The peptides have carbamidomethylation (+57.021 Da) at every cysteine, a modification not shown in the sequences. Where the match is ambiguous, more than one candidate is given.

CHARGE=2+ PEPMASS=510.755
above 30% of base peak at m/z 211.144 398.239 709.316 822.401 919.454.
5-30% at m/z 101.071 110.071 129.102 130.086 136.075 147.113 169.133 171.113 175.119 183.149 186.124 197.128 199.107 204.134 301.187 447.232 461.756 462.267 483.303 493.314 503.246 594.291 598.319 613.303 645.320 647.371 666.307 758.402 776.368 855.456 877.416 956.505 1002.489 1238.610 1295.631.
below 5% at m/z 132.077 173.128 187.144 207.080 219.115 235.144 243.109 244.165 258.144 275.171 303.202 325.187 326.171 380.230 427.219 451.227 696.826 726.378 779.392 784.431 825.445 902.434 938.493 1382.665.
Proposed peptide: TPLDM[Oxidation]ATQK
Conf.: 0.99
Mods: oxidation on M5; Formula: C42H73N11O16S; Matched intensity: 42%; Backbone bonds with an ion: 6 of 8; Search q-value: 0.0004
Fragment ions: 101.071 imm Q, 129.102 y1-H2O, 130.086 y1-NH3, 147.113 y1, 171.113 a2, 199.107 b2, 258.144 y2-NH3, 275.171 y2, 326.171 int. PLD, 427.219 b4, 451.227 y8-H2O++, 594.291 y5, 645.320 y6-CH4SO, 709.316 y6, 758.402 y7-CH4SO, 822.401 y7, 855.456 y8-CH4SO, 902.434 y8-NH3, 919.454 y8

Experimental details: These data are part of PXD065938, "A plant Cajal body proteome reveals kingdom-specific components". Taxonomy: Nicotiana benthamiana. Conditions of this sample: material: leaf nuclear fractions and isolated Cajal bodies; extract: fluorescence-activated sorted nuclei and particles, crosslink reversed; method: label-free, Orbitrap Exploris 480, top20 HCD; pooled peak list. Enzyme used for proteolysis: trypsin. The peak lists were processed by MaxQuant, which moves fragments of known charge to their 1+ m/z.